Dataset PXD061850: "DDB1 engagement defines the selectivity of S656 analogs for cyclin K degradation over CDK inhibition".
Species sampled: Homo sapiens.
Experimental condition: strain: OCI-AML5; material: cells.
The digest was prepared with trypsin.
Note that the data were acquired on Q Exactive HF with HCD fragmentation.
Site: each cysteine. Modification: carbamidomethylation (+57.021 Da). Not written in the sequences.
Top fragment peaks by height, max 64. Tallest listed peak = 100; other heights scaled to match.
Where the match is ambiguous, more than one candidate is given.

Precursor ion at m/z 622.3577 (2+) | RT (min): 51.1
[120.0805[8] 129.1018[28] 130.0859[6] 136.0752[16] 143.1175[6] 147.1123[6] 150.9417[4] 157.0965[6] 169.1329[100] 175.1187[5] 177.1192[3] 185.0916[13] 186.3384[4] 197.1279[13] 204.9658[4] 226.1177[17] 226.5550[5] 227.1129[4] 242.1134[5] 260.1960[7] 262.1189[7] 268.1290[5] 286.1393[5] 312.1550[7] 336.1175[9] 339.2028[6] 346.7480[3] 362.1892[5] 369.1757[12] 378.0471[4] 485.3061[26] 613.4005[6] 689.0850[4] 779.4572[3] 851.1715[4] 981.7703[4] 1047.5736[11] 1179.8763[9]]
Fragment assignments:
129.1018 → y1-H2O
130.0859 → y1-NH3
136.0752 → immonium Y
147.1123 → y1
169.1329 → a2
197.1279 → b2
226.1177 → int(PQ)
260.1960 → y2
312.1550 → b3
336.1175 → int(DGY)
339.2028 → int(PQI)
369.1757 → b4
485.3061 → y4
613.4005 → y5
1047.5736 → y9
Proposed sequence: (+26.02)-AVDGYVKPQIK [85%]
Monoisotopic mass: 1242.6972 Da | Precursor mass error: +2.9 ppm | Share of listed intensity explained: 70% | Bonds covered: 7 of 10 | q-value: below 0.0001 | Order not shown by the fragments: A1-V2, Y5-V6, P8-Q9